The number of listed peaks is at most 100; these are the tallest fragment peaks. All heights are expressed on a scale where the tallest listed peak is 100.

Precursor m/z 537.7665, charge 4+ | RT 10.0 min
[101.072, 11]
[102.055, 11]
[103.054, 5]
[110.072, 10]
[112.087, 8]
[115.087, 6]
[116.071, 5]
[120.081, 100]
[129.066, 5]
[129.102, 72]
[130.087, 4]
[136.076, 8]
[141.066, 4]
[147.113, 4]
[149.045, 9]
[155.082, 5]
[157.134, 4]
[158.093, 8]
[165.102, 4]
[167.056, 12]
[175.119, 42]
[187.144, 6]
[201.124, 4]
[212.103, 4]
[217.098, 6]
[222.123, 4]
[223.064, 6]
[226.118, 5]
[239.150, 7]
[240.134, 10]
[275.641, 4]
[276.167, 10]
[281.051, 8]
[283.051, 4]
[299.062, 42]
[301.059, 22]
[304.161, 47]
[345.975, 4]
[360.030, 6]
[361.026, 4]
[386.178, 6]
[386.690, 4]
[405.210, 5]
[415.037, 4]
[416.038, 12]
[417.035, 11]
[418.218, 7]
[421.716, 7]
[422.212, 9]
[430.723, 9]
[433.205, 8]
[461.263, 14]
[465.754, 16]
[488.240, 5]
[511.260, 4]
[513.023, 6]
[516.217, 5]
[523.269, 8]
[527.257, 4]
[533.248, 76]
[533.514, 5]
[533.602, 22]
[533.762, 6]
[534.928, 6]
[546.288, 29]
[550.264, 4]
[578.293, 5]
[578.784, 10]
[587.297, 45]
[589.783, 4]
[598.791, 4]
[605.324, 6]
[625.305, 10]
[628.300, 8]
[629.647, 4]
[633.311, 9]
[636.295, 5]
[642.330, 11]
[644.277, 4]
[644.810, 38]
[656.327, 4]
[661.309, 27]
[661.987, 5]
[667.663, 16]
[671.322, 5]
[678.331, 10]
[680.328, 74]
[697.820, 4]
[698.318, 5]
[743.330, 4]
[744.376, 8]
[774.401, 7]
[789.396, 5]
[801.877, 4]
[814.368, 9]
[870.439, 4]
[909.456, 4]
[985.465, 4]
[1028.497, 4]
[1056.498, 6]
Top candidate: FNRDQKADQDRLDLEER
Match confidence: 99%
Theoretical neutral mass: 2147.0356 Da; Precursor mass error: +0.6 ppm; Precursor neutral mass: 2147.037 Da; Order not shown by the fragments: none
Fragment annotation: 101.07 (imm(Q)) | 102.06 (imm(E)) | 112.09 (imm(R-NH3)) | 120.08 (imm(F)) | 158.09 (y1-NH3) | 175.12 (y1) | 304.16 (y2) | 386.18 (internal NRD) | 386.69 (b6-NH3²⁺) | 418.22 (b3) | 421.72 (b7-H2O²⁺) | 422.21 (b7-NH3²⁺) | 430.72 (b7²⁺) | 433.21 (y3) | 465.75 (y7²⁺) | 488.24 (b8²⁺) | 516.22 (b4-NH3) | 523.27 (y8²⁺) | 533.25 (b4) | 533.51 (precursor-NH3⁴⁺) | 533.76 (precursor-NH3⁴⁺ 13C) | 534.93 (b13³⁺) | 546.29 (y4) | 578.29 (y9-H2O²⁺) | 578.78 (y9-NH3²⁺) | 587.30 (y9²⁺) | 629.65 (y15³⁺) | 633.31 (a5) | 636.30 (y10-NH3²⁺) | 644.28 (b5-NH3) | 644.81 (y10²⁺) | 661.31 (b5) | 667.66 (y16³⁺) | 671.32 (y11-H2O²⁺) | 680.33 (y11²⁺) | 744.38 (b12²⁺) | 774.40 (y6) | 789.40 (b6) | 801.88 (b13²⁺) | 1028.50 (y8-NH3)

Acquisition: The sample material stems from Homo sapiens. Experimental condition: material: peripheral blood mononuclear cells; treatment: untreated control; extract: nuclear proteins; method: Q Exactive LC-MS/MS. The sample was digested using trypsin. The method of fragmentation was HCD.